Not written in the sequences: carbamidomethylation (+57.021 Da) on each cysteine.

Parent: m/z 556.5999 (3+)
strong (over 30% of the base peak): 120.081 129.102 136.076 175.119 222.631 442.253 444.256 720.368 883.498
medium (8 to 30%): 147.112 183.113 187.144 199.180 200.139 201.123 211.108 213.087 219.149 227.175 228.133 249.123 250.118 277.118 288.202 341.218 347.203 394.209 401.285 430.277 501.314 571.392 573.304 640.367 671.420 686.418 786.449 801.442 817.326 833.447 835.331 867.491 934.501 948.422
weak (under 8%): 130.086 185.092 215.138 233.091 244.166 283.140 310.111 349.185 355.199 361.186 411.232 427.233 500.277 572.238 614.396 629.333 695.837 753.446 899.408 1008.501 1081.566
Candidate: NYGDHFTIFEPATR
Est. probability: 99%
Modifications: none
Monoisotopic mass: 1666.7740 Da
Bonds covered: 9 of 13
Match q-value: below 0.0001
Protein's organism: Nasonia vitripennis
Precursor neutral mass: 1666.778 Da
Explained peaks: 444.256 is y_4, 120.081 is immonium F, 720.368 is y_6, 136.076 is immonium Y, 175.119 is y_1, 222.631 is y_4²⁺, 250.118 is a_2, 573.304 is y_5, 835.331 is b_7, 934.501 is y_8, 347.203 is y_3, 249.123 is internal FT, 948.422 is b_8, 187.144 is internal TI-CO, 277.118 is internal FE, 833.447 is y_7, 817.326 is b_7-H2O, 215.138 is internal TI, 1081.566 is y_9, 427.233 is y_4-NH3, 695.837 is y_12²⁺
Probable co-eluting peptide: LNPDGLAALAR (2+), giving 228.133 is b_2, 430.277 is y_4, 501.314 is y_5, 614.396 is y_6, 671.420 is y_7, 786.449 is y_8, 883.498 is y_9

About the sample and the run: The sample derives from Nasonia vitripennis. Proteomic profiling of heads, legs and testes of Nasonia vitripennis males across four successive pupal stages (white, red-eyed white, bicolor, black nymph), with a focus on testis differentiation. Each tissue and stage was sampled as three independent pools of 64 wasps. The protease here was trypsin. Instrument = Q Exactive HF.